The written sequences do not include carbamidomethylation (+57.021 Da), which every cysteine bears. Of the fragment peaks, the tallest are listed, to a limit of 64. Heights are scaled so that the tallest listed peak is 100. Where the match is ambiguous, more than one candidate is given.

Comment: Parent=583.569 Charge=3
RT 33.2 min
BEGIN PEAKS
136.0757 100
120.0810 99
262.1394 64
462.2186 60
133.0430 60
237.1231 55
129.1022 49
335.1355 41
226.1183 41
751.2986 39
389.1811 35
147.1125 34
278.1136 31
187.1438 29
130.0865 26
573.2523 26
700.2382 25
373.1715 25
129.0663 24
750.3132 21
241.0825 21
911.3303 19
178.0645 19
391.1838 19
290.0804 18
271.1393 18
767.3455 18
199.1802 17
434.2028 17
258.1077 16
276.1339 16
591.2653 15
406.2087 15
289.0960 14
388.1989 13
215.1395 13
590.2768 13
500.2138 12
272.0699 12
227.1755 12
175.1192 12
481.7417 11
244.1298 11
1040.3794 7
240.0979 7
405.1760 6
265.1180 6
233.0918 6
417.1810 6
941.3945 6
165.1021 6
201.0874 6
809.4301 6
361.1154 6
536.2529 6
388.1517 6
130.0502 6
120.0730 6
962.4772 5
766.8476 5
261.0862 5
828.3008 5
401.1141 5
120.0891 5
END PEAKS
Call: YNGVFQECCQ(+0.98)AEDK
ID confidence: 95%
Modifications: deamidation on Q10 | Bonds covered: 11 of 13 | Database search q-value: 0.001 | Source protein: Albumin (ALB, P02769) | Residues: 184-197 | Species: Bos taurus | Observed mass: 1747.685 Da
Labelled peaks: 147.1125 = y1 +K | 262.1394 = y2 +D | 391.1838 = y3 +E | 462.2186 = y4 +A | 591.2653 = y5 +Q(+0.98) | 751.2986 = y6 +C | 911.3303 = y7 +C | 1040.3794 = y8 +E | 278.1136 = b2 +YN | 335.1355 = b3 +G | 434.2028 = b4 +V | 129.1022 = y1-H2O | 130.0865 = y1-NH3 | 244.1298 = y2-H2O | 373.1715 = y3-H2O | 573.2523 = y5-H2O | 261.0862 = b2-NH3 | 417.1810 = b4-NH3 | 406.2087 = a4 | 201.0874 = int. Q(+0.98)A | 240.0979 = int. QE-H2O | 258.1077 = int. QE | 271.1393 = int. NGV | 272.0699 = int. EC-H2O | 276.1339 = int. FQ | 290.0804 = int. EC | 361.1154 = int. CQ(+0.98)A | 405.1760 = int. FQE | 120.0810 = Imm-F | 133.0430 = Imm-C(cam) | 136.0757 = Imm-Y

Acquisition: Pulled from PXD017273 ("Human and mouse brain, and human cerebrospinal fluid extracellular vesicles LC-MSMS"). Species in the dataset: Homo sapiens and Mus musculus. Experimental condition: material: cerebrospinal fluid extracellular vesicles; extract: phosphatidylserine affinity capture (MagCapture), in-gel digestion. Cleavage enzyme: trypsin. Instrument and fragmentation method: Q Exactive HF, HCD.